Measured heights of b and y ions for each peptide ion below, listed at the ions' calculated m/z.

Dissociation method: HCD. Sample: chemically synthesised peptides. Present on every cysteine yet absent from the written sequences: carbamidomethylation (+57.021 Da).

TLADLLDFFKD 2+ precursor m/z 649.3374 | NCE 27
1083.536; 100 <y9>
215.139; 64 <b2>
671.304; 38 <y5>
1012.499; 35 <y8>
262.140; 19 <y2>
401.203; 15 <b4>
897.472; 15 <y7>
784.388; 15 <y6>
556.277; 12 <y4>
514.287; 10 <b5>

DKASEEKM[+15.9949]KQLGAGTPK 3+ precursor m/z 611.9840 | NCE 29
795.893; 100 <b15^2>
795.911; 100 <y15^2>
760.393; 37 <y14^2>
244.166; 36 <y2>
530.293; 23 <y6>
244.129; 22 <b2>
643.377; 18 <y7>
652.829; 16 <b11^2>
315.166; 14 <b3>
596.287; 12 <b10^2>
771.436; 11 <y8>
716.859; 8 <b13^2>
716.877; 8 <y13^2>
532.258; 8 <b9^2>
652.356; 8 <y12^2>
147.113; 7 <y1>
788.378; 6 <b7>
899.531; 5 <y9>
660.284; 4 <b6>
523.787; 4 <y10^2>
450.269; 4 <y9^2>
745.369; 3 <b14^2>
1063.509; 2 <b9>
473.272; 2 <y5>
681.340; 2 <b12^2>

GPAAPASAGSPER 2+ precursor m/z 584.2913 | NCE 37
871.427; 100 <y9>
226.119; 64 <b3>
155.081; 23 <b2>
703.337; 18 <y7>
297.156; 15 <b4>
774.374; 14 <y8>
545.268; 9 <y5>
436.217; 8 <y9^2>
942.464; 7 <y10>
616.305; 7 <y6>
175.119; 7 <y1>
1013.501; 6 <y11>
401.214; 4 <y3>
488.246; 2 <y4>
394.208; 1 <b5>
471.736; 1 <y10^2>
465.246; 1 <b6>
552.278; 1 <b7>
304.162; 1 <y2>
555.781; 1 <y12^2>
507.254; 1 <y11^2>
623.315; 1 <b8>

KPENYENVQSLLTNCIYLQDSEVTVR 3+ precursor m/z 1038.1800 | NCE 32
933.464; 100 <y8>
1046.548; 98 <y9>
805.405; 76 <y7>
690.378; 75 <y6>
1209.611; 64 <y10>
375.235; 56 <y3>
175.119; 48 <y1>
1369.653; 48 <b23^2>
474.303; 30 <y4>
974.458; 24 <b8>
1006.012; 21 <y17^2>
651.820; 19 <b11^2>
1302.632; 19 <b11>
603.346; 15 <y5>
1415.717; 14 <b12>
1697.816; 13 <y14>
274.187; 12 <y2>

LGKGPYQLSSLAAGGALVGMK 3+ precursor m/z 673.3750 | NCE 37
732.407; 100 <y8>
335.175; 90 <y3>
803.444; 80 <y9>
874.482; 72 <y10>
434.243; 64 <y4>
147.113; 56 <y1>
744.404; 53 <b7>
675.386; 28 <y7>
616.345; 21 <b6>
857.488; 20 <b8>
547.327; 20 <y5>
372.706; 20 <b7^2>
1031.552; 16 <b10>
429.248; 16 <b8^2>
171.113; 16 <b2>
278.153; 15 <y2>
987.566; 12 <y11>
1074.598; 11 <y12>
618.364; 11 <y6>
1161.630; 10 <y13>
299.208; 10 <b3>
356.229; 8 <b4>

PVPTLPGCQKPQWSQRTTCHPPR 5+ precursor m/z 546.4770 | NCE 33
741.022; 100 <y18^3>
741.698; 95 <b19^3>
825.900; 36 <y13^2>
197.128; 23 <b2>
294.181; 19 <b3>
708.671; 16 <y17^3>
778.716; 13 <y19^3>
713.344; 10 <y11^2>
369.224; 9 <y3>
550.935; 8 <y13^3>
689.664; 7 <y16^3>
889.947; 6 <y14^2>
812.399; 5 <y20^3>
620.304; 5 <y10^2>
1111.029; 4 <y18^2>
185.116; 4 <y3^2>
175.119; 4 <y1>
272.172; 3 <y2>
777.373; 3 <y12^2>
953.976; 3 <y15^2>
1062.502; 3 <y17^2>
593.634; 2 <y14^3>
1112.043; 2 <b19^2>
506.283; 2 <y4>
395.229; 1 <b4>
512.759; 1 <y8^2>
636.320; 1 <y15^3>
253.645; 1 <y4^2>

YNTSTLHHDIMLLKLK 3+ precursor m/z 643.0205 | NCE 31
825.474; 100 <y14^2>
882.495; 78 <y15^2>
278.114; 54 <b2>
774.950; 50 <y13^2>
624.368; 34 <y10^2>
260.197; 29 <y2>
147.113; 26 <y1>
973.611; 22 <y8>
745.500; 20 <y6>
1110.670; 19 <y9>
731.434; 16 <y12^2>
858.585; 15 <y7>
555.839; 15 <y9^2>
501.376; 9 <y4>
614.460; 9 <y5>
379.161; 8 <b3>
388.292; 8 <y3>
1247.729; 8 <y10>
680.910; 6 <y11^2>

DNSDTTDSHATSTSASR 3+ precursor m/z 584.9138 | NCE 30
762.332; 100 <y15^2>
661.303; 80 <y13^2>
718.816; 51 <y14^2>
230.077; 43 <b2>
610.779; 39 <y12^2>
780.385; 34 <y8>
709.348; 29 <y7>
502.741; 25 <y10^2>
560.255; 15 <y11^2>
459.225; 15 <y9^2>
608.300; 14 <y6>
917.444; 9 <y9>
420.220; 7 <y4>

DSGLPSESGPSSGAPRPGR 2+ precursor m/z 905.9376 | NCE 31
848.424; 100 <y18^2>
719.855; 27 <y15^2>
563.292; 14 <y12^2>
329.193; 8 <y3>
804.908; 8 <y17^2>
260.088; 5 <b3>
1482.682; 4 <b16>
1438.703; 4 <y15>
175.119; 3 <y1>
981.522; 3 <y10>
1125.576; 3 <y12>
373.172; 2 <b4>
582.347; 2 <y5>

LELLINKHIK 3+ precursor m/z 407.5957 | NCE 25
489.827; 100 <y8^2>
554.348; 70 <y9^2>
243.134; 35 <b2>
433.285; 27 <y7^2>
752.478; 22 <y6>
639.394; 17 <y5>
376.742; 10 <y6^2>
147.113; 9 <y1>
865.562; 8 <y7>
397.256; 8 <y3>
356.218; 7 <b3>
260.197; 5 <y2>
525.351; 4 <y4>
469.302; 3 <b4>
961.583; 2 <b8>
320.200; 2 <y5^2>
582.386; 1 <b5>
537.837; 1 <b9^2>
199.132; 1 <y3^2>
263.179; 1 <y4^2>